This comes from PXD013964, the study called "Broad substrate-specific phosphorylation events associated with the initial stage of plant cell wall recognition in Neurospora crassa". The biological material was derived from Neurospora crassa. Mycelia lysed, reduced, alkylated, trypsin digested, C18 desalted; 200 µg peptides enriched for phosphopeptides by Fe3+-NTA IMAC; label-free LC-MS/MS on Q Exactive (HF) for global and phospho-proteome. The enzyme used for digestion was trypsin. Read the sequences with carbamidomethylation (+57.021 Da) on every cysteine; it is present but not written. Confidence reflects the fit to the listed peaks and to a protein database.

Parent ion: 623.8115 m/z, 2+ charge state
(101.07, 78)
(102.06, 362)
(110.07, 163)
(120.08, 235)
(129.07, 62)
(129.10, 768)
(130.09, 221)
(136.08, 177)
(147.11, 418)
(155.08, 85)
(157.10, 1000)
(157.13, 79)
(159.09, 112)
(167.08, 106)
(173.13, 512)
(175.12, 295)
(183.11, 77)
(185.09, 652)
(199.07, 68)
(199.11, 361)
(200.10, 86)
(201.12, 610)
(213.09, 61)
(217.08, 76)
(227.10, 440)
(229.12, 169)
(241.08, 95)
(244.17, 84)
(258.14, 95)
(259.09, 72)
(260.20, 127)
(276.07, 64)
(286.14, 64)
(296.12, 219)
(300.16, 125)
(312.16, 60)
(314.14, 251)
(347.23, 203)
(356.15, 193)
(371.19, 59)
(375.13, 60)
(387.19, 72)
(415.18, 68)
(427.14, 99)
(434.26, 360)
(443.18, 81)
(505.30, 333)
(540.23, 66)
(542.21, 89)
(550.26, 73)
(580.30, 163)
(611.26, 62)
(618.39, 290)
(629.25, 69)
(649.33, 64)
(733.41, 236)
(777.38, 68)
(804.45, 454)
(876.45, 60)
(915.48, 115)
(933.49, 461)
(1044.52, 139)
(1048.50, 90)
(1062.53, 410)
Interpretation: SPEEADLASSLK
Reliability: high
Modified residues: none
Calculated mass: 1245.6089 Da
Error: -0.3 ppm
Intensity explained: 80%
Protein match: ATP synthase subunit H (NCU03199, Q7SGX0)
Position in protein: 74-85
Precursor neutral mass: 1245.608 Da
Order not fixed by the main ion series: none
Peak annotations: 147.11 -> y1; 260.20 -> y2; 347.23 -> y3; 434.26 -> y4; 505.30 -> y5; 618.39 -> y6; 733.41 -> y7; 804.45 -> y8; 933.49 -> y9; 1062.53 -> y10; 580.30 -> y11(2+); 185.09 -> b2; 314.14 -> b3; 443.18 -> b4; 629.25 -> b6; 129.10 -> y1-H2O; 130.09 -> y1-NH3; 915.48 -> y9-H2O; 1044.52 -> y10-H2O; 167.08 -> b2-H2O; 296.12 -> b3-H2O; 157.10 -> a2; 286.14 -> a3; 415.18 -> a4; 173.13 -> internal SL-CO; 183.11 -> internal SL-H2O; 199.11 -> internal PE-CO; 201.12 -> internal SL; 227.10 -> internal PE; 229.12 -> internal DL; 241.08 -> internal EE-H2O; 259.09 -> internal EE; 300.16 -> internal ADL; 356.15 -> internal PEE; 371.19 -> internal ADLA; 542.21 -> internal PEEAD; 102.06 -> imm. E